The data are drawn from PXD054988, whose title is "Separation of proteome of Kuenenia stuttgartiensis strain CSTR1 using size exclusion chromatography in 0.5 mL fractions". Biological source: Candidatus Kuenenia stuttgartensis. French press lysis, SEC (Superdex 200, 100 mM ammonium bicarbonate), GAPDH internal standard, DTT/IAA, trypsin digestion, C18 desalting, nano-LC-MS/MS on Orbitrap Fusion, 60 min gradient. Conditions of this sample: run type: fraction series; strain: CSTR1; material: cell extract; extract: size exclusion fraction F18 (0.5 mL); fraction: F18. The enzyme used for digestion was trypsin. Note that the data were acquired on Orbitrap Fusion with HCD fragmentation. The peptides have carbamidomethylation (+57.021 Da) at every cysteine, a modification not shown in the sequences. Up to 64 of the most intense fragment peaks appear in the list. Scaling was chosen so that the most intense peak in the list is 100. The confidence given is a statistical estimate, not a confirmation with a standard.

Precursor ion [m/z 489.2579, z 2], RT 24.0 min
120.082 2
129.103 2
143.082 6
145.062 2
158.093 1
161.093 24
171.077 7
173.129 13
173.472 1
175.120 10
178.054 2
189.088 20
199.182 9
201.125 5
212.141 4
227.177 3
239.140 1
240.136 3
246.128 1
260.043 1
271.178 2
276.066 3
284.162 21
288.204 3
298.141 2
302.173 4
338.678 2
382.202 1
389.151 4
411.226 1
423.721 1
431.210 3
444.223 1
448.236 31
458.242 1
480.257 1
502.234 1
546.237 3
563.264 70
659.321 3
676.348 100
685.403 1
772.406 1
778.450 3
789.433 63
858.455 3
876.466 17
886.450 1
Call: TSLLDCIR
Conf.: secure, 99%
Mods: only the fixed ones
Theoretical neutral mass: 976.5012 Da
Backbone bonds with an ion: 7 of 7
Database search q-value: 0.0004
Source protein: Translation initiation factor IF-2 (infB, Q1Q1G5)
Location: 256-263
Fragment ions: {"175.120": "y1+", "288.204": "y2+", "448.236": "y3+", "563.264": "y4+", "676.348": "y5+", "338.678": "y5++", "789.433": "y6+", "876.466": "y7+", "189.088": "b2+", "302.173": "b3+", "158.093": "y1-NH3+", "271.178": "y2-NH3+", "431.210": "y3-NH3+", "546.237": "y4-NH3+", "659.321": "y5-NH3+", "772.406": "y6-NH3+", "858.455": "y7-H2O+", "171.077": "b2-H2O+", "284.162": "b3-H2O+", "161.093": "a2+", "480.257": "p-H2O++", "173.129": "int. SL-CO", "199.182": "int. LL-CO", "201.125": "int. SL", "227.177": "int. LL", "276.066": "int. DC", "389.151": "int. LDC", "502.234": "int. LLDC"}